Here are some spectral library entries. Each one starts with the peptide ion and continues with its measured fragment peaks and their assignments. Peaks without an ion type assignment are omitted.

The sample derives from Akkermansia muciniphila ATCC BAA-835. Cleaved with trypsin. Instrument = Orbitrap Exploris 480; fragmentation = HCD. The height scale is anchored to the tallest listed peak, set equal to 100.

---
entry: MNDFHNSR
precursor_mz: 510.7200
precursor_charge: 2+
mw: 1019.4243
peak_mz: [104.053, 110.071, 120.080, 158.091, 175.119, 229.063, 230.077, 246.091, 257.130, 262.150, 285.134, 330.665, 344.090, 359.164, 361.117, 376.194, 388.176, 436.191, 436.685, 445.199, 496.222, 502.204, 513.253, 660.320, 758.321, 775.346, 872.359, 889.390]
abundance: [96, 21, 10, 6, 28, 12, 17, 20, 27, 20, 6, 22, 10, 5, 33, 59, 24, 6, 25, 55, 9, 38, 100, 88, 8, 87, 11, 80]
ann: ["imm. M", "imm. H", "imm. F", "y1-17", "y1", "b2-17", "int(ND)", "b2", "y4(2+)", "y2", "int(FH)", "y5(2+)", "b3-17", "y3-17", "b3", "y3", "y6(2+)", "y7-18(2+)", "y7-17(2+)", "y7(2+)", "y4-17", "precursor-17(2+)", "y4", "y5", "y6-17", "y6", "y7-17", "y7"]
Confidence in the match: very strong

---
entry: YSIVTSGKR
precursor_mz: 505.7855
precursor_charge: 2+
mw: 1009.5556
peak_mz: [101.107, 136.076, 175.118, 223.108, 233.093, 251.101, 324.197, 346.176, 364.187, 380.736, 424.251, 447.269, 496.771, 548.316, 630.361, 647.383, 760.468, 847.503]
abundance: [5, 45, 13, 23, 12, 25, 5, 27, 7, 15, 19, 16, 15, 100, 6, 98, 49, 32]
ann: ["imm. K", "imm. Y", "y1", "a2", "b2-18", "b2", "y6(2+)", "b3-18", "b3", "y7(2+)", "y8(2+)", "y4", "precursor-18(2+)", "y5", "y6-17", "y6", "y7", "y8"]
Confidence in the match: very strong